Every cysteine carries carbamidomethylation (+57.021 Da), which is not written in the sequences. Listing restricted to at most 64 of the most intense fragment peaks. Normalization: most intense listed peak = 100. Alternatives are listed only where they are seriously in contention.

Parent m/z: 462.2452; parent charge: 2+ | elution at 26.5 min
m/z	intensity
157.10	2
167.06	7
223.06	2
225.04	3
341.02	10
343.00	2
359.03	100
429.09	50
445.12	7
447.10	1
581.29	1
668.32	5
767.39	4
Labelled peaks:
ion	m/z
y5	581.29
y6 +S	668.32
y7 +V	767.39
b2 +GV	157.10
What it could be:
  GVVSADTFK (confidence 90%)
Intensity explained: 6%; Cleavages seen: 3 of 8; Residues whose order the peaks leave open: G1-V2, A5-K9

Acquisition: Sample conditions: organism: Botrytis cinerea; strain: B05.10; material: mycelium; genotype: wild type; medium: YEPD; extract: anti-lactyllysine enriched tryptic peptides. Peptides were produced with trypsin as the protease. MS instrument: Q Exactive HF | fragmentation: HCD.